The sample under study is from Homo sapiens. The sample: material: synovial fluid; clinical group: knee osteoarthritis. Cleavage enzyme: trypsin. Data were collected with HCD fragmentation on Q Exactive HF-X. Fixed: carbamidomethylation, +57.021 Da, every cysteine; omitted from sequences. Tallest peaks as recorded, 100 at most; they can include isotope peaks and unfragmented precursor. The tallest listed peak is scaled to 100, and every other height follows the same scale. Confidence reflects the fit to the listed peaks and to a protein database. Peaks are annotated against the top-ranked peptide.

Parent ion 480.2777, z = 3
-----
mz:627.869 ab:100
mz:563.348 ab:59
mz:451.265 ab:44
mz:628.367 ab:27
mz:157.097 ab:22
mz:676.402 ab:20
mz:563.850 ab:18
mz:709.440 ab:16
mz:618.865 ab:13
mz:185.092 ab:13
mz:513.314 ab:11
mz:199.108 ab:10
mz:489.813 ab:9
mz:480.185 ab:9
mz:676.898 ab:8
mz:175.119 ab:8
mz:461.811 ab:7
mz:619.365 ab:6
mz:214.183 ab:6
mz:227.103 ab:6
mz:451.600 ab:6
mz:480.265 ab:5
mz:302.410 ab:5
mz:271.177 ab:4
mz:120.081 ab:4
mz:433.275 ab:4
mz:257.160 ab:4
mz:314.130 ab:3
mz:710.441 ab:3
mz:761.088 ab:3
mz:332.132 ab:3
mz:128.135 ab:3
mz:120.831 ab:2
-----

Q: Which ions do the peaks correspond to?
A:
175.12 y1 +R
513.31 y4 +PQL
257.16 y4^2
709.44 y6 +PV
433.28 y7^2 +R
489.81 y8^2 +L
563.35 y9^2 +F
627.87 y10^2 +E
676.40 y11^2 +P
451.27 y11^3
185.09 b2 +SP
314.13 b3 +E
271.18 y2-NH3
618.87 y10-H2O^2
157.10 a2
199.11 int(PE-CO)
227.10 int(PE)
120.08 F immonium
451.60 y11^3+i
563.85 y9^2+i
619.37 y10-H2O^2+i
628.37 y10^2+i
676.90 y11^2+i
710.44 y6+i

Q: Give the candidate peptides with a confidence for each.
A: SPEFLRPVPQLR
Reliability: 0.99
Lower-ranked matches: nothing close